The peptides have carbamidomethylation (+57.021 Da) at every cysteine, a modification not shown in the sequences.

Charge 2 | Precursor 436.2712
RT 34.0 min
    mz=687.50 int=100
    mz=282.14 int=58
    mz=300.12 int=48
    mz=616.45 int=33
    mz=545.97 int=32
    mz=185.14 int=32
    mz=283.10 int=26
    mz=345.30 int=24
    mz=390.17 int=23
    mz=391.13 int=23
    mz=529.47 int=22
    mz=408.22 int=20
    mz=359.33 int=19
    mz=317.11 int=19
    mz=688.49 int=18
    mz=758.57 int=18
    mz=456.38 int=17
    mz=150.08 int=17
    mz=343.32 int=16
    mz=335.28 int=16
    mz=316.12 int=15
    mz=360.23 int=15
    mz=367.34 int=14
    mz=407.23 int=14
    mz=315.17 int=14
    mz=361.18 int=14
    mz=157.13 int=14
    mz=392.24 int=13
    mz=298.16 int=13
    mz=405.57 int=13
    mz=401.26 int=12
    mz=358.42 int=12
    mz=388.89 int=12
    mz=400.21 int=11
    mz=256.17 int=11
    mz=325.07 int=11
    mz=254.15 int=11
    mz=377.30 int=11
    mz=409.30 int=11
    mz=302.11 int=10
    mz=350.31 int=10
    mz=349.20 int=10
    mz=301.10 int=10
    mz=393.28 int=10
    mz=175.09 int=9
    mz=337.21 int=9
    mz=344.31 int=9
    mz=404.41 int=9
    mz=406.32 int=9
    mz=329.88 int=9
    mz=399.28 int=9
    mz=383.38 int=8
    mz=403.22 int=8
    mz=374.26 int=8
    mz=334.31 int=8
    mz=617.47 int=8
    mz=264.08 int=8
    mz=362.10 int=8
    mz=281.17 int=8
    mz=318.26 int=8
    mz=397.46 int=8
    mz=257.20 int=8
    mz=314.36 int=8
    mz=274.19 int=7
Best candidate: IAASLAAVR
Estimated probability: 99%
Elemental formula: C38H70N12O11 | Mass error: -1.0 ppm | Matched intensity: 33% | Backbone bonds with an ion: 8 of 8 | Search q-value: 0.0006 | Protein match: Delta-1-pyrroline-5-carboxylate synthase (TCDM_02659, V5B5L8) | Measured neutral mass: 870.528 Da
Labelled peaks:
a2 or y1-H2O	157.13
y1	175.09
b2	185.14
b3	256.17
y2	274.19
b4	343.32
y3	345.30
y4-NH3	399.28
b5	456.38
y5	529.47
y6	616.45
y6 iso1	617.47
y7	687.50
y7 iso1	688.49
y8	758.57

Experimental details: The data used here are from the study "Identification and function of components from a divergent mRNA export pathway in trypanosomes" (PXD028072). Organism of origin: Trypanosoma cruzi Dm28c. Conditions of this sample: strain: Dm28c; genotype: wild type. Proteolysis: trypsin. Analysis was carried out on LTQ Orbitrap XL ETD. Fragment masses are of low resolution, good to about 0.5 m/z.